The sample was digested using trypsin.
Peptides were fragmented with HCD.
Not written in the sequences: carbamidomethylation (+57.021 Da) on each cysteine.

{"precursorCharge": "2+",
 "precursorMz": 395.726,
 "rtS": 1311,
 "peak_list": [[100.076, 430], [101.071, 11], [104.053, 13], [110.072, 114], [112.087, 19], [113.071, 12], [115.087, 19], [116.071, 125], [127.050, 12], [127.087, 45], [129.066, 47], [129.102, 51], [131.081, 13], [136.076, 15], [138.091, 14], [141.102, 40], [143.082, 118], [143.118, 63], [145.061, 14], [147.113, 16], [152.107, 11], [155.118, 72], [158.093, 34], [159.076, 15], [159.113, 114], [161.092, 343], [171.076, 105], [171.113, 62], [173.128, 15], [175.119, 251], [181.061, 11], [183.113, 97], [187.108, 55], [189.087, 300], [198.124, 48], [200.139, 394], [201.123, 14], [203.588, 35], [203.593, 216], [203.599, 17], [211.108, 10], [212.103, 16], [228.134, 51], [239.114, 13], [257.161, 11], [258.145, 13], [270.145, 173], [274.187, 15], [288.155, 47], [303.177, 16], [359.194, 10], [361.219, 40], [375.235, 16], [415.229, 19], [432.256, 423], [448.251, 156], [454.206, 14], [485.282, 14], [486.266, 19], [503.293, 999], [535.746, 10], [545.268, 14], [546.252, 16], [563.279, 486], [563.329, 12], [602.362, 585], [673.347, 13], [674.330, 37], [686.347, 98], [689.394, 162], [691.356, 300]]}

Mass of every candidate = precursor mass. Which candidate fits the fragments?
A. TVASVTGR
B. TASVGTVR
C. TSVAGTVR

C - TSVAGTVR.

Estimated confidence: 0.99
Peak identities: {"101.071": "int. AG-CO", "112.087": "Imm-R-NH3", "129.066": "int. AG", "131.081": "int. GT-CO", "143.118": "int. VA-CO", "158.093": "y1-NH3", "159.076": "int. GT", "159.113": "int. SV-CO", "161.092": "a2", "171.076": "b2-H2O", "171.113": "int. VA", "173.128": "int. TV-CO", "175.119": "y1", "183.113": "int. TV-H2O", "187.108": "int. SV", "189.087": "b2", "201.123": "int. TV", "228.134": "int. VAG", "257.161": "y2-NH3", "258.145": "int. SVA", "270.145": "b3-H2O", "274.187": "y2", "288.155": "b3", "359.194": "b4", "375.235": "y3", "415.229": "y4-NH3", "432.256": "y4", "485.282": "y5-H2O", "486.266": "y5-NH3", "503.293": "y5", "602.362": "y6", "689.394": "y7"}